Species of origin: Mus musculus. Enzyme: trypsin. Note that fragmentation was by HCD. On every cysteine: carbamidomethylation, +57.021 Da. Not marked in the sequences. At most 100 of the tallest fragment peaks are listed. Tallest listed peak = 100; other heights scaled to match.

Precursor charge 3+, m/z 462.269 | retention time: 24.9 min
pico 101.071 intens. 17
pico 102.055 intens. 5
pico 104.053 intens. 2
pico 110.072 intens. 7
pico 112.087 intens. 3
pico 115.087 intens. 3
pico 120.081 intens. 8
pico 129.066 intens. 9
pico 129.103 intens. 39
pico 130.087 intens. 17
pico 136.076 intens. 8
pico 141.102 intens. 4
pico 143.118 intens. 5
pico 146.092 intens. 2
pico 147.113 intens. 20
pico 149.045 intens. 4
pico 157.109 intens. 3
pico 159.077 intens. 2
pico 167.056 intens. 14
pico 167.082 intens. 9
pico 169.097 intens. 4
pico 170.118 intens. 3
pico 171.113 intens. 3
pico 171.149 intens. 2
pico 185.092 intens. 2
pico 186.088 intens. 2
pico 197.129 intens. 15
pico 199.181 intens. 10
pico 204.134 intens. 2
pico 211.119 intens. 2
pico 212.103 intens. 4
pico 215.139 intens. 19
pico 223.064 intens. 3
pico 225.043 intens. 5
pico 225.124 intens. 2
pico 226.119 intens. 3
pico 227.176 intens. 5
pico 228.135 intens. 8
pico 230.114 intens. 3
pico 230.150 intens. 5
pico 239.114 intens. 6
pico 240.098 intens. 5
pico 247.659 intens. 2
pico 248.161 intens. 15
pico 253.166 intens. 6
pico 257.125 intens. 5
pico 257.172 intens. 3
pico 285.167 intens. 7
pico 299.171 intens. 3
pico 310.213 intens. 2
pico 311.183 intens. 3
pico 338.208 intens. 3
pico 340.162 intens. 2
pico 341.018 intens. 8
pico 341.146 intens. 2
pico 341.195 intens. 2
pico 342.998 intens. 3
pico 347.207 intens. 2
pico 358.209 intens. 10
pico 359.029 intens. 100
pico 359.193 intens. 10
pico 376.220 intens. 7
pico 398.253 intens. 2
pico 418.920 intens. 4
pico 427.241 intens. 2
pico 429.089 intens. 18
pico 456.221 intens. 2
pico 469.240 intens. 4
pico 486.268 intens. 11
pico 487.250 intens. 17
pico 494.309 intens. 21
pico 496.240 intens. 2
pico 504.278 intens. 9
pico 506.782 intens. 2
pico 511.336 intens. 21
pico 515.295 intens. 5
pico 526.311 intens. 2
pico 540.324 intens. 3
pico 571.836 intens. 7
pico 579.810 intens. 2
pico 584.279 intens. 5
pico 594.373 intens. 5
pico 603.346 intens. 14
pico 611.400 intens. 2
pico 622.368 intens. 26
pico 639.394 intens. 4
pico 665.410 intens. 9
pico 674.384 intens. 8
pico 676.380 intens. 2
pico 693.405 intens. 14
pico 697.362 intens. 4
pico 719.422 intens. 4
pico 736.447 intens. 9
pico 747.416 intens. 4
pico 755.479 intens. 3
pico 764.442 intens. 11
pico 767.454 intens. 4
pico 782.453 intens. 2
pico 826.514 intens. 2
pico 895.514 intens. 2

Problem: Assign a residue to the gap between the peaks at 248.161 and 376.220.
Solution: A residue mass of 128.059, that of glutamine (Q), matches the observed gap of 128.059.

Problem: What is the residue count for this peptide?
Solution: 12 residues in total.

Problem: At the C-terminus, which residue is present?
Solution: Lysine [K].

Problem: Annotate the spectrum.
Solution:
ion	m/z
immonium Q	101.071
a1	102.055
immonium R-NH3	112.087
y1-H2O	129.103
y1-NH3	130.087
y1	147.113
a2	215.139
b2-H2O	225.124
y2-H2O	230.150
b4-H2O²⁺	247.659
y2	248.161
AVQ internal	299.171
b3-H2O	338.208
b6-H2O²⁺	347.207
y3-H2O	358.209
y3-NH3	359.193
y3	376.220
IRQ internal	398.253
RQAA internal	427.241
y4-H2O	486.268
y4-NH3	487.250
b4-H2O	494.309
y4	504.278
y9-NH3²⁺	506.782
IIRQ internal	511.336
y9²⁺	515.295
y10²⁺	571.836
y5	603.346
b5-H2O	622.368
y6	674.384
b6-H2O	693.405
b7-H2O	764.442
b7	782.453

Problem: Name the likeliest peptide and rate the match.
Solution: EIIRQAAVQQTK, probability 99%

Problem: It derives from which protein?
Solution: Nuclear factor NF-kappa-B p105 subunit (Nfkb1, P25799), residues 192 to 203.